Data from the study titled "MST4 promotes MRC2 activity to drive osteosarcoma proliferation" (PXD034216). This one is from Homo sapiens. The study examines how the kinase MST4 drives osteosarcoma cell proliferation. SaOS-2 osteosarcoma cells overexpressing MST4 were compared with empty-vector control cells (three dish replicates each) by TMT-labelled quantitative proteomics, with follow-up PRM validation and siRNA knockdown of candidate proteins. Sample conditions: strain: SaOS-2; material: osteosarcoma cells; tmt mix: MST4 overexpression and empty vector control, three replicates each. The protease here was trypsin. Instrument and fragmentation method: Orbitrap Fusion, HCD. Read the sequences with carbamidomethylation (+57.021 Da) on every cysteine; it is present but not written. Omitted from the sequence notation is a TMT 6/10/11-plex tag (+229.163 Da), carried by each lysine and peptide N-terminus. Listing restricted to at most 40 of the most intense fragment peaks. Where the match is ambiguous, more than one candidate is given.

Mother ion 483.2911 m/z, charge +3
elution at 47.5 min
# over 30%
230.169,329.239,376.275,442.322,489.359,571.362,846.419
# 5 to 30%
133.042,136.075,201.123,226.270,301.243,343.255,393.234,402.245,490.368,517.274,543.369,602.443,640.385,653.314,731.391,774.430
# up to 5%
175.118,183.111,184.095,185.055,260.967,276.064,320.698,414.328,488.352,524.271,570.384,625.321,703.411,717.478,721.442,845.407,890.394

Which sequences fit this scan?
1. VLECDIIK	near certain

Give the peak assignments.
133.042	immonium C(cam)
230.169	cleaved tag
276.064	CD internal
301.243	a1
329.239	b1
376.275	y1
414.328	a2
442.322	b2
489.359	y2
543.369	a3
571.362	b3
602.443	y3
717.478	y4
731.391	b4
846.419	b5